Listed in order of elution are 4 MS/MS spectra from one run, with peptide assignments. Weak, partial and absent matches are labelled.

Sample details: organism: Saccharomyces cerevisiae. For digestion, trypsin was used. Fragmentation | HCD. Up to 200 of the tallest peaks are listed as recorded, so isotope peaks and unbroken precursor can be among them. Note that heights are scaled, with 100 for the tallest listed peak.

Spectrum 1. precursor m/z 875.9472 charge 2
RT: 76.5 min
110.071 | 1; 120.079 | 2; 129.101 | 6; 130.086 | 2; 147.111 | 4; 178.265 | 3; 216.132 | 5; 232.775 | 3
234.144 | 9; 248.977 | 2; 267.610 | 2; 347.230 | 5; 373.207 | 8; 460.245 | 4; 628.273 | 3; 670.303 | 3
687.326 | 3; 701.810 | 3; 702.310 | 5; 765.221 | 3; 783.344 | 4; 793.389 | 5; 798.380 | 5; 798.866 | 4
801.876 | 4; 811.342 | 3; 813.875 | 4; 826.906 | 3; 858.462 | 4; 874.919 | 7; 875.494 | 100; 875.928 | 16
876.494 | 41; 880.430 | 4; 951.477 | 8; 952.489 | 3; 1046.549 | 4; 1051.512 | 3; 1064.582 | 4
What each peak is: 147.111 = y1, 373.207 = y3, 460.245 = y4, 880.430 = y8, 951.477 = y9, 1064.582 = y10, 216.132 = b2, 687.326 = b6, 129.101 = y1-H2O, 130.086 = y1-NH3, 1046.549 = y10-H2O, 670.303 = b6-NH3
Proposed peptide: SKEDNLIASGYLSPEK, probability 90%

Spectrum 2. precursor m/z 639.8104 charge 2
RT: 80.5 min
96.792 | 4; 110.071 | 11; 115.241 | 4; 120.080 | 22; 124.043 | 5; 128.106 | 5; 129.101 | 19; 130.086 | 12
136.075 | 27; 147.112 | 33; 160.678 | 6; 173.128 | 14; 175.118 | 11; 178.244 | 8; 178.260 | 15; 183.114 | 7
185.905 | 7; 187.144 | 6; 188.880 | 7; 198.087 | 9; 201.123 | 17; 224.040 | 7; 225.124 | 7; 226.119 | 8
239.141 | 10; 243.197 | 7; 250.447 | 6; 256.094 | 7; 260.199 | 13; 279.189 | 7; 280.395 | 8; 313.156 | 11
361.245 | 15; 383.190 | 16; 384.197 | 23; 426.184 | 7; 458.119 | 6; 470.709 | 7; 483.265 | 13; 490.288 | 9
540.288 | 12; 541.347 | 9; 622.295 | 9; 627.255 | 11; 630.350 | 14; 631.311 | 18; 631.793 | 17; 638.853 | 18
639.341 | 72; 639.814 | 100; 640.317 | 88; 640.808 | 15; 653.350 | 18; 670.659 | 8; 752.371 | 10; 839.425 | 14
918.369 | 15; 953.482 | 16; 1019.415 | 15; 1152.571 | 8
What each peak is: 147.112 = y1, 260.199 = y2, 361.245 = y3, 490.288 = y4, 653.350 = y5, 839.425 = y6, 953.482 = y7, 198.087 = b2, 918.369 = b8, 1019.415 = b9, 129.101 = y1-H2O, 130.086 = y1-NH3, 136.075 = Imm-Y
Proposed peptide: QS(-18.01)GANWYETIK, probability 75%

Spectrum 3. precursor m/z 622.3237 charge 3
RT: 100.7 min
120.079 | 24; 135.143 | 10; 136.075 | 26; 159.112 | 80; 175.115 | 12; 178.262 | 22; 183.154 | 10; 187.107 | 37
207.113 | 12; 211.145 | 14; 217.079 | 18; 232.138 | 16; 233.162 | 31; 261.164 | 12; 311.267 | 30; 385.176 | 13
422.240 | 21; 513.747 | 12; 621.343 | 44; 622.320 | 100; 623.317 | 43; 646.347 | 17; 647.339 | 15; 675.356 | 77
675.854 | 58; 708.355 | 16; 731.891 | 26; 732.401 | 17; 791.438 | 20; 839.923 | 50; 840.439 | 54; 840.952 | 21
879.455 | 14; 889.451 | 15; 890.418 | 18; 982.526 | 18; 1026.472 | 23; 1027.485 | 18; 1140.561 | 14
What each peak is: 232.138 = y2, 1026.472 = y8, 513.747 = y8^2, 675.356 = y11^2, 731.891 = y12^2, 839.923 = y14^2, 889.451 = y15^2, 187.107 = b2, 385.176 = b4-H2O, 159.112 = a2, 622.320 = precursor^3, 211.145 = int. LP, 217.079 = int. SE, 675.854 = y11^2 iso1, 1027.485 = y8 iso1
Proposed peptide: SVSELPILHQDWLN(+0.98)GR, probability 85%

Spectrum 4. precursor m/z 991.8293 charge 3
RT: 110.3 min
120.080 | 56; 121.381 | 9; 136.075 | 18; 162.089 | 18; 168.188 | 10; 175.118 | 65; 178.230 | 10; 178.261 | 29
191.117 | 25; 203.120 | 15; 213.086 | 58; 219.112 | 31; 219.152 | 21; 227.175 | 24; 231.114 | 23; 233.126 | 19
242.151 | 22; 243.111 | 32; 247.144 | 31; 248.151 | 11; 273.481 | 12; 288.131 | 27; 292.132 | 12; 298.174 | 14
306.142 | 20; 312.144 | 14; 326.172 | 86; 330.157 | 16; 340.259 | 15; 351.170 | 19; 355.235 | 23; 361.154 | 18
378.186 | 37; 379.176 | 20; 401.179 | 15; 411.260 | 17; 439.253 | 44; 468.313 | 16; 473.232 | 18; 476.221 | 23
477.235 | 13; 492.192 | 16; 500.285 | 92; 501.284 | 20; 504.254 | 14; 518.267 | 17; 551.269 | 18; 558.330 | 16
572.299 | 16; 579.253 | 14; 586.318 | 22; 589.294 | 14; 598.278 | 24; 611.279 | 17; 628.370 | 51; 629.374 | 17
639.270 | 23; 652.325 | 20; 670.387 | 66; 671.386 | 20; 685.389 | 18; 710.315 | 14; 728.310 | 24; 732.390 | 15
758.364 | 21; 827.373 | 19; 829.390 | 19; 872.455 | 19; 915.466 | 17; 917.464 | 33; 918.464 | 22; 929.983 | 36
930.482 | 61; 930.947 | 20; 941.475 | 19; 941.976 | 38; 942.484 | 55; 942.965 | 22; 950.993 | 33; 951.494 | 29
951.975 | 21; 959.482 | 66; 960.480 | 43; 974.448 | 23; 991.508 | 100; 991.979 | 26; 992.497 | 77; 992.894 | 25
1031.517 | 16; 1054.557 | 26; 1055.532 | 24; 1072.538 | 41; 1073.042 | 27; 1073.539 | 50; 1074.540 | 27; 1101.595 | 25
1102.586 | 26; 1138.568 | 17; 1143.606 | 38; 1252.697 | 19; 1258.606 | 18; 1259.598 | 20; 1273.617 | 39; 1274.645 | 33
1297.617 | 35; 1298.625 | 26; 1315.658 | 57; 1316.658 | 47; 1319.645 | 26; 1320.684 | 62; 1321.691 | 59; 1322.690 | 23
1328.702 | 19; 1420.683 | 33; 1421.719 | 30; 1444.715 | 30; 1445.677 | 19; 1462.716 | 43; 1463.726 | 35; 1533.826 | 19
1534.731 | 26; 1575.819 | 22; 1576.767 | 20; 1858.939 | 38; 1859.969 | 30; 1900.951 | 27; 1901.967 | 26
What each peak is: 175.118 = y1, 500.285 = y4, 670.387 = y5, 872.455 = y7, 959.482 = y8, 1143.606 = y10, 572.299 = y10^2, 1258.606 = y11, 1315.658 = y12, 1462.716 = y13, 1575.819 = y14, 1900.951 = y17, 950.993 = y17^2, 219.112 = b2, 306.142 = b3, 728.310 = b7, 827.373 = b8, 974.448 = b9, 941.475 = y8-H2O, 1054.557 = y9-H2O, 1055.532 = y9-NH3, 1297.617 = y12-H2O, 1444.715 = y13-H2O, 1445.677 = y13-NH3, 941.976 = y17-H2O^2, 942.484 = y17-NH3^2, 288.131 = b3-H2O, 579.253 = b6-H2O, 191.117 = a2, 292.132 = int. AGY, 326.172 = int. PDI, 378.186 = int. MVF, 439.253 = int. PDIL, 120.080 = Imm-F, 136.075 = Imm-Y, 501.284 = y4 iso1, 671.386 = y5 iso1, 951.494 = y17^2 iso1, 960.480 = y8 iso1, 1298.625 = y12-H2O iso1, 1316.658 = y12 iso1, 1463.726 = y13 iso1, 1901.967 = y17 iso1
Proposed peptide: FASAGYMVFVPDILFGDAISSDK(+42.01)PIDR, probability 90%